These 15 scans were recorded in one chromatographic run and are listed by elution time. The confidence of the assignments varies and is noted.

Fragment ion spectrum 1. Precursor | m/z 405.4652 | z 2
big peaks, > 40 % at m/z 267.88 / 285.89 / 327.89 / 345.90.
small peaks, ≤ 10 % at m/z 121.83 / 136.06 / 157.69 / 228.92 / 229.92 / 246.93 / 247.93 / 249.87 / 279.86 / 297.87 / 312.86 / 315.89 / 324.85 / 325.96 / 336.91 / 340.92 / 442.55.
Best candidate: not identified
Neutral mass: 808.916 Da

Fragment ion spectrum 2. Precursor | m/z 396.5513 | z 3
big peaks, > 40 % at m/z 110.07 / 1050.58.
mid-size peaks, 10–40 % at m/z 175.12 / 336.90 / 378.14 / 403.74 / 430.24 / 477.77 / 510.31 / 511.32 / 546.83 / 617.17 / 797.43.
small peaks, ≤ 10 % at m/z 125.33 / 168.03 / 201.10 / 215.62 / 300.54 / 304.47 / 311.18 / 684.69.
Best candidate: HPRPAAQPSAR
P(correct): 0.70
Other possibilities: none in contention
Neutral mass: 1186.632 Da
Explained peaks: {"imm(H)": 110.07, "y1+": 175.12, "y4++": 215.62, "y4+": 430.24, "y8+": 797.43, "y10+": 1050.58}

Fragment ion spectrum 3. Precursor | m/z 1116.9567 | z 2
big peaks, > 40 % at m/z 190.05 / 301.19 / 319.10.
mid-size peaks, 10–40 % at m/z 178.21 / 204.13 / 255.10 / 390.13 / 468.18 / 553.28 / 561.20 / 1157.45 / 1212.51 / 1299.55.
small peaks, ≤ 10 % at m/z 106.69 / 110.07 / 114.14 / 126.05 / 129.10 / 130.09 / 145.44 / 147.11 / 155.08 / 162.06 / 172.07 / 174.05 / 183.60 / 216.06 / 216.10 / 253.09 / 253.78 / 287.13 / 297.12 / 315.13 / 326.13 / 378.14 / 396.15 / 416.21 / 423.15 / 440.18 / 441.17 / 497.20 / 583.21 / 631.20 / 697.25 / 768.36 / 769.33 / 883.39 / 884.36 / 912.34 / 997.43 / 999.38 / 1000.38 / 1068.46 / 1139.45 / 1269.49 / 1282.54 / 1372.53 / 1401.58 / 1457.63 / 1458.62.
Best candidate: [+42.0106]-M[+15.9949]EANGSQGTSGSANDSQHDPGK
P(correct): 0.99
Other possibilities: none in contention
Theoretical neutral mass: 2231.8985 Da
Error: +0.1 ppm
Share of listed intensity explained: 76%
Bond coverage: 16 of 21
Neutral mass: 2231.899 Da
Explained peaks: {"imm(H)": 110.07, "y1-H2O+": 129.10, "y1-NH3+": 130.09, "y1+": 147.11, "internal-PG": 155.08, "a1+": 162.06, "internal-NG": 172.07, "b1+": 190.05, "y2+": 204.13, "internal-SQ": 216.10, "internal-HD": 253.09, "b2-CH4SO+": 255.10, "internal-QGT": 287.13, "internal-EAN-H2O": 297.12, "y3+": 301.19, "internal-EAN": 315.13, "b2+": 319.10, "b3-CH4SO+": 326.13, "b3+": 390.13, "y4+": 416.21, "b4-CH4SO+": 440.18, "internal-DSQH": 468.18, "b5-CH4SO+": 497.20, "y5+": 553.28, "b5+": 561.20, "b6-NH3+": 631.20, "y7+": 768.36, "y8+": 883.39, "y9+": 997.43, "y10+": 1068.46, "y12+": 1212.51, "y13-NH3+": 1282.54, "y13+": 1299.55, "y15+": 1457.63}

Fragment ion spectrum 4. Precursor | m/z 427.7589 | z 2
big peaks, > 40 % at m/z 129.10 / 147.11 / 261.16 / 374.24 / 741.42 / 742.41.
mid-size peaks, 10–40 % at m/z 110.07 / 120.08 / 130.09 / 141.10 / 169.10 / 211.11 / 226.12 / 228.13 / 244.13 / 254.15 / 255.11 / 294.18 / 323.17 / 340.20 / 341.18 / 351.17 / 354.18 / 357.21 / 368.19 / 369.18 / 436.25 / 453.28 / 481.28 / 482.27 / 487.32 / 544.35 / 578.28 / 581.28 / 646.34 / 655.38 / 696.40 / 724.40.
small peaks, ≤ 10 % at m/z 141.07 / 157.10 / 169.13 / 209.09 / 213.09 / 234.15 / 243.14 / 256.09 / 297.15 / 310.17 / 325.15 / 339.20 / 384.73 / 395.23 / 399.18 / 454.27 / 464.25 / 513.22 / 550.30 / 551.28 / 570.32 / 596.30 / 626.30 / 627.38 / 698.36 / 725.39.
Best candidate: [-17.0265]-QKQLLNK
P(correct): 0.65
Other possibilities: none in contention
Neutral mass: 853.503 Da
Explained peaks: {"y1-H2O+": 129.10, "y1-NH3+": 130.09, "y1+": 147.11, "y2-H2O+": 243.14, "y2-NH3+": 244.13, "y2+": 261.16, "a3+": 340.20, "b3-NH3+": 351.17, "y3-NH3+": 357.21, "b3+": 368.19, "y3+": 374.24, "a4+": 453.28, "b4-NH3+": 464.25, "b4+": 481.28, "y4+": 487.32}

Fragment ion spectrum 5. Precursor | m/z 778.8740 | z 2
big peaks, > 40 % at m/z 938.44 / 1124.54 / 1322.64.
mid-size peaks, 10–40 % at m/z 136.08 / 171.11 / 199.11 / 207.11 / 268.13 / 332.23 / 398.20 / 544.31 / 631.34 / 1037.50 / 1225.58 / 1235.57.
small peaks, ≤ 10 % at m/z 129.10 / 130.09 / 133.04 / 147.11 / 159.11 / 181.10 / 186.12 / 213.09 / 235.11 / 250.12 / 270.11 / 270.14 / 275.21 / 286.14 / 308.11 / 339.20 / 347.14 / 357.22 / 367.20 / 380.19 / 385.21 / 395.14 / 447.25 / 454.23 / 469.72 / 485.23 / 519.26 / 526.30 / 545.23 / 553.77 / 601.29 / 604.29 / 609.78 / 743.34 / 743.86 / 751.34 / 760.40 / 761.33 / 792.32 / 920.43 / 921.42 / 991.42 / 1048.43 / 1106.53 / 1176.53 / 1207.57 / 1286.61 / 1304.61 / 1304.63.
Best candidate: AYPTSVC[+57.0215]FSPDGKK
P(correct): 0.99
Other possibilities: none in contention
Theoretical neutral mass: 1555.7341 Da
Error: -0.4 ppm
Share of listed intensity explained: 87%
Bond coverage: 11 of 13
Neutral mass: 1555.733 Da
Explained peaks: {"y1-H2O+": 129.10, "y1-NH3+": 130.09, "imm(C(cam))": 133.04, "imm(Y)": 136.08, "y1+": 147.11, "internal-PT-CO": 171.11, "internal-PT-H2O": 181.10, "internal-GK": 186.12, "internal-PT": 199.11, "a2+": 207.11, "internal-PD": 213.09, "b2+": 235.11, "internal-PTS-H2O": 268.13, "internal-PDG": 270.11, "y2+": 275.21, "internal-PTS": 286.14, "internal-C[+57.0215]F": 308.11, "y3+": 332.23, "internal-SVC[+57.0215]": 347.14, "internal-PTSV": 385.21, "internal-C[+57.0215]FS": 395.14, "internal-PDGK": 398.20, "y4+": 447.25, "y8++": 469.72, "y9++": 519.26, "y5-H2O+": 526.30, "y5+": 544.31, "y10-H2O++": 553.77, "b6-H2O+": 601.29, "y11-H2O++": 604.29, "y6+": 631.34, "y7-H2O+": 760.40, "b7-H2O+": 761.33, "y8-H2O+": 920.43, "y8-NH3+": 921.42, "y8+": 938.44, "y9+": 1037.50, "y10-H2O+": 1106.53, "y10+": 1124.54, "y11-H2O+": 1207.57, "y11+": 1225.58, "y12-H2O+": 1304.63, "y12+": 1322.64}

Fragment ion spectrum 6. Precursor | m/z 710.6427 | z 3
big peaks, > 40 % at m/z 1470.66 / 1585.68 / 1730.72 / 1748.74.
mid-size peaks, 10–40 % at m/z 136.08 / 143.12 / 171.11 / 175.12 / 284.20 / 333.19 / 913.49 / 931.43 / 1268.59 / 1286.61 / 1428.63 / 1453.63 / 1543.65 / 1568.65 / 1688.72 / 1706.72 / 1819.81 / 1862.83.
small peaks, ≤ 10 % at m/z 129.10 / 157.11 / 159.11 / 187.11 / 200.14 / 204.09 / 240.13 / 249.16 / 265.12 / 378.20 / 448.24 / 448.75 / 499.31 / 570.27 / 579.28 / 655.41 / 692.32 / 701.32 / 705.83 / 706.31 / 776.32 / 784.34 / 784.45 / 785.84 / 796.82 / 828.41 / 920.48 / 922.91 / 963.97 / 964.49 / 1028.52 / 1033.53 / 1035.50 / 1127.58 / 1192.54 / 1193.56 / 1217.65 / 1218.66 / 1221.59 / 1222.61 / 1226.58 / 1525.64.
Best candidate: not identified
Neutral mass: 2128.906 Da

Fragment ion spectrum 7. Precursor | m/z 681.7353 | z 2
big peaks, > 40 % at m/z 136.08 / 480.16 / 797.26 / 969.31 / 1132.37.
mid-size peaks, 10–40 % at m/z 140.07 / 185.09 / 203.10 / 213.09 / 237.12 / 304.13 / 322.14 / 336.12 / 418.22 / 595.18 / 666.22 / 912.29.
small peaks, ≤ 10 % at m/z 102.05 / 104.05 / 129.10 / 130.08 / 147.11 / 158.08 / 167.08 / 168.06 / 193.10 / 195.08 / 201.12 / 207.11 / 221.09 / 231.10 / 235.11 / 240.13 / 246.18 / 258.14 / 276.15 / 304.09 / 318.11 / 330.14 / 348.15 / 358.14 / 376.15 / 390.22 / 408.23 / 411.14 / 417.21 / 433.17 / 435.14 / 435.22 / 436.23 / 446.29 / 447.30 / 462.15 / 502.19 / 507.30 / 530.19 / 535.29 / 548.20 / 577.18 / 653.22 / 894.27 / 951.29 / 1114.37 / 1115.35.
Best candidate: no peptide assigned
Neutral mass: 1361.456 Da

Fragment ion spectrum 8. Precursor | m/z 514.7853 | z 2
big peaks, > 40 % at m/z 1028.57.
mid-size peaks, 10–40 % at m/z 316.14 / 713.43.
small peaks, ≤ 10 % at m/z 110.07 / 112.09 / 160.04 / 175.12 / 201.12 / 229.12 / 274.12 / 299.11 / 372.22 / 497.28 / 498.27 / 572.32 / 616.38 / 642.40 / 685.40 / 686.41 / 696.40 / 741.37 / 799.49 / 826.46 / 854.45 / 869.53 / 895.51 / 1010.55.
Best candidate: not identified
Neutral mass: 1027.556 Da

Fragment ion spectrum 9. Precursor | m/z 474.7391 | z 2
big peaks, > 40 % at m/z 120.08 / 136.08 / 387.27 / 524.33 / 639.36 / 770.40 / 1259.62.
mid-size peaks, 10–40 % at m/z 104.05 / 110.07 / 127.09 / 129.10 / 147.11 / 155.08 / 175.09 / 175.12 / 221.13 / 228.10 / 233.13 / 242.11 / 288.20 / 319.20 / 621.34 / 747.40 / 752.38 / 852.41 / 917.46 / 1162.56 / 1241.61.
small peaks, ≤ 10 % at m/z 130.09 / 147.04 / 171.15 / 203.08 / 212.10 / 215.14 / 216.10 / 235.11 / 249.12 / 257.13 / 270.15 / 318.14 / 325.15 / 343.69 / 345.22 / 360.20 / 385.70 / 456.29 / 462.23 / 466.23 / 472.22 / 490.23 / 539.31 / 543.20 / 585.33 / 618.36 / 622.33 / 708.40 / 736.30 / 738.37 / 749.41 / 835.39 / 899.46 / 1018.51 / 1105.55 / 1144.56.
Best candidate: not identified
Neutral mass: 947.464 Da

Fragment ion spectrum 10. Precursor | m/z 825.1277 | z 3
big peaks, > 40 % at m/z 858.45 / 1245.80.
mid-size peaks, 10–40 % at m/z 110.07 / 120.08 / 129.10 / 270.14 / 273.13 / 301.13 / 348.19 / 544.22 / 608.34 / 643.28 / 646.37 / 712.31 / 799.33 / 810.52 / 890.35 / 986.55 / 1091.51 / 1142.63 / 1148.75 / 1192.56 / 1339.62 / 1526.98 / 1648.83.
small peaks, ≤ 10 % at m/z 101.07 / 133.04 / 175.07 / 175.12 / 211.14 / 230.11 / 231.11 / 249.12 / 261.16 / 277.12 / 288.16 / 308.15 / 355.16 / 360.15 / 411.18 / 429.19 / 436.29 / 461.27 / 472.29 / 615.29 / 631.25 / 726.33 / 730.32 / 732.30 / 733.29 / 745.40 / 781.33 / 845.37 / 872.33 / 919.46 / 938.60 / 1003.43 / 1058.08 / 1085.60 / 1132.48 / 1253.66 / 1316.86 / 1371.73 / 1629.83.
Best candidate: SSIAGSEDAEPLAPPIKPIKPVTR
P(correct): 0.90
Other possibilities: none in contention
Theoretical neutral mass: 2472.3588 Da
Error: +1.0 ppm
Share of listed intensity explained: 28%
Bond coverage: 10 of 23
Neutral mass: 2472.361 Da
Explained peaks: {"b2+": 175.07, "y1+": 175.12, "b3-H2O+": 270.14, "b3+": 288.16, "internal-PPIK": 436.29, "y4+": 472.29, "y7+": 810.52, "y8+": 938.60, "y20++": 1058.08, "y10+": 1148.75, "y11+": 1245.80, "y14+": 1526.98}

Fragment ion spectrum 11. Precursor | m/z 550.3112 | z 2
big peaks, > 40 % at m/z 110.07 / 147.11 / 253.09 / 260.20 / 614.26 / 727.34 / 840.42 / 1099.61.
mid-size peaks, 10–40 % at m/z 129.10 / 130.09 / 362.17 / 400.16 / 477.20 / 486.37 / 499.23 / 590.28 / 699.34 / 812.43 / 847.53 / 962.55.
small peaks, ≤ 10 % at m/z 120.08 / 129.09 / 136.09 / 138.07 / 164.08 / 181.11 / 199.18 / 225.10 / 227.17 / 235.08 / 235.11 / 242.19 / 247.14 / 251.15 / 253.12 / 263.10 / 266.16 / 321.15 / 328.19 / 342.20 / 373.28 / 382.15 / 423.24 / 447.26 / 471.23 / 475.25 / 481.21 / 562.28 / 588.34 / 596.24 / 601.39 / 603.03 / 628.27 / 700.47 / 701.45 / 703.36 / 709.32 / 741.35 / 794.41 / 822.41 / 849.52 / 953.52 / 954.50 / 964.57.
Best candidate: HDFVDLIIK
P(correct): 0.99
Other possibilities: none in contention
Theoretical neutral mass: 1098.6073 Da
Error: +0.5 ppm
Share of listed intensity explained: 89%
Bond coverage: 8 of 8
Neutral mass: 1098.608 Da
Explained peaks: {"imm(H)": 110.07, "imm(F)": 120.08, "y1-H2O+": 129.10, "y1-NH3+": 130.09, "y1+": 147.11, "internal-LI-CO": 199.18, "a2+": 225.10, "internal-LI": 227.17, "b2-H2O+": 235.08, "internal-DF-CO": 235.11, "y2-H2O+": 242.19, "internal-FV": 247.14, "b2+": 253.09, "y2+": 260.20, "internal-DF": 263.10, "internal-VDL": 328.19, "internal-DLI": 342.20, "internal-DFV": 362.17, "y3+": 373.28, "b3-H2O+": 382.15, "b3+": 400.16, "a4+": 471.23, "internal-FVDL": 475.25, "internal-DFVD": 477.20, "y4+": 486.37, "b4+": 499.23, "b5-H2O+": 596.24, "y5+": 601.39, "b5+": 614.26, "a6+": 699.34, "b6-H2O+": 709.32, "b6+": 727.34, "a7+": 812.43, "b7-H2O+": 822.41, "b7+": 840.42, "y7+": 847.53, "y8+": 962.55, "parent+": 1099.61}

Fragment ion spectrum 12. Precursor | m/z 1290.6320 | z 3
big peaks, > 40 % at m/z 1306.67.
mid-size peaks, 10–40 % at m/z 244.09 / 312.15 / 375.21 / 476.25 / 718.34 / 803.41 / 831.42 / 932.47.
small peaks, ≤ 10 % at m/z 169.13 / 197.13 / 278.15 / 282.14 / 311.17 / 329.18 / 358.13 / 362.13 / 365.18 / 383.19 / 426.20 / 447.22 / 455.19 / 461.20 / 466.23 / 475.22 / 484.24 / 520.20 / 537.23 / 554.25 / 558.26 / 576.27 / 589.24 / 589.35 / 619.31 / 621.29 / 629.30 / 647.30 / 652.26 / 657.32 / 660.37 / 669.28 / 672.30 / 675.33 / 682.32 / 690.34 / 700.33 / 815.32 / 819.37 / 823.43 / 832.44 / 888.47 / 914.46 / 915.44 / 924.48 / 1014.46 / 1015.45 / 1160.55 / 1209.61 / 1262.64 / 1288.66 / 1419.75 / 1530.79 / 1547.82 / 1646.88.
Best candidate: no reliable match
Neutral mass: 3868.874 Da
A peptide near this m/z would explain some peaks: NENPVDYTVQIPPSTTYAITPMK, charge 2, m/z 1290.14; its peaks: b2+ 244.09, y2+ 278.15, b3+ 358.13, y3+ 375.21, b4+ 455.19, y4+ 476.25, b5+ 554.25, y6+ 660.37, b6+ 669.28, y7+ 823.43, y8+ 924.48, y11+ 1209.61, y12+ 1306.67, y13+ 1419.75, y14+ 1547.82, y15+ 1646.88

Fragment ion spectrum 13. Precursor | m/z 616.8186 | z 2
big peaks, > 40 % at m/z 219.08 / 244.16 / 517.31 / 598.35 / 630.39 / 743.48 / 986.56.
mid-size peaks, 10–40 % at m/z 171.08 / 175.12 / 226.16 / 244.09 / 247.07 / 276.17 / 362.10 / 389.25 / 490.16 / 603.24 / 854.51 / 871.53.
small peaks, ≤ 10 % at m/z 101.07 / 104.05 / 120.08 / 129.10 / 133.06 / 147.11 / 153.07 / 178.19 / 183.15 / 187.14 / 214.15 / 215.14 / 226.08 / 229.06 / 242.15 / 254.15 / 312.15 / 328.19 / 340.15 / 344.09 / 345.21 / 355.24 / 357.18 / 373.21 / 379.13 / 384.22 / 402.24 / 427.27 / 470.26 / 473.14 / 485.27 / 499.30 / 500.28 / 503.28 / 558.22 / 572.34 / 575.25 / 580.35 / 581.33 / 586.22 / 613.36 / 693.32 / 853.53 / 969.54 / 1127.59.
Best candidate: DMDQLLQLTR
P(correct): 0.99
Other possibilities: none in contention
Theoretical neutral mass: 1231.6231 Da
Error: -0.3 ppm
Share of listed intensity explained: 70%
Bond coverage: 8 of 9
Neutral mass: 1231.623 Da
Explained peaks: {"imm(Q)": 101.07, "imm(M)": 104.05, "y1+": 175.12, "internal-LT-CO": 187.14, "internal-QL-CO": 214.15, "internal-LT": 215.14, "a2+": 219.08, "b2-H2O+": 229.06, "internal-QL": 242.15, "internal-DQ": 244.09, "b2+": 247.07, "y2+": 276.17, "b3-H2O+": 344.09, "internal-QLL": 355.24, "internal-DQL": 357.18, "b3+": 362.10, "y3+": 389.25, "y7-H2O++": 427.27, "internal-DQLL": 470.26, "b4-NH3+": 473.14, "y8-NH3++": 485.27, "b4+": 490.16, "y4-H2O+": 499.30, "y4-NH3+": 500.28, "y4+": 517.31, "a5+": 575.25, "b5-NH3+": 586.22, "b5+": 603.24, "y5-NH3+": 613.36, "y5+": 630.39, "y6+": 743.48, "y7-H2O+": 853.53, "y7-NH3+": 854.51, "y7+": 871.53, "y8-NH3+": 969.54, "y8+": 986.56}

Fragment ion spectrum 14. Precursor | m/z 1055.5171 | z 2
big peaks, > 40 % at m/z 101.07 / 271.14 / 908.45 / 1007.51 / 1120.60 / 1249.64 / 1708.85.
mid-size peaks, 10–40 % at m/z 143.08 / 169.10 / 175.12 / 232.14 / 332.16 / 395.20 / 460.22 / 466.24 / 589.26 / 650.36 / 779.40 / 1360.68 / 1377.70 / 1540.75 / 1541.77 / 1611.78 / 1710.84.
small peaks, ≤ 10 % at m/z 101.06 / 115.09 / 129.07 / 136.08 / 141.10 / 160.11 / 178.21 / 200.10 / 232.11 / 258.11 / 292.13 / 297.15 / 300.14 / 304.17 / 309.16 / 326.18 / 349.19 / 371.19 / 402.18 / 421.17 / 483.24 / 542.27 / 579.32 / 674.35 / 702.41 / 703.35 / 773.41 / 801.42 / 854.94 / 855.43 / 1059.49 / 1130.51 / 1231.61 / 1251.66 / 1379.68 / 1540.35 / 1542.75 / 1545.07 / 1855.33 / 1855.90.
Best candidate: no reliable match
Neutral mass: 2109.020 Da

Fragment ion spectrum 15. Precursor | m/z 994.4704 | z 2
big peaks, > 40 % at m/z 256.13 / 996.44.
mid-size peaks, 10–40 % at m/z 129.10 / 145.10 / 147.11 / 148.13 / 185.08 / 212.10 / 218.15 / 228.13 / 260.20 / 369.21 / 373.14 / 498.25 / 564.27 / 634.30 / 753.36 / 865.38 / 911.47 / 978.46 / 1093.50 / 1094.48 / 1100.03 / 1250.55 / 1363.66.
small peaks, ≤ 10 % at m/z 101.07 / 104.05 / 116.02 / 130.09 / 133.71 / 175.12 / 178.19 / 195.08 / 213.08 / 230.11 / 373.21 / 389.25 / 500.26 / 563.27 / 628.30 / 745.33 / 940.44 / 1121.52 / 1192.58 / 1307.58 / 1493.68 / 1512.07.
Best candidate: unidentified
Neutral mass: 1986.926 Da

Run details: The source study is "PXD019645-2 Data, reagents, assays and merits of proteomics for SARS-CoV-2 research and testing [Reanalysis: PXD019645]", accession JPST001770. The sample was digested using trypsin. Instrument used: Orbitrap Fusion Lumos.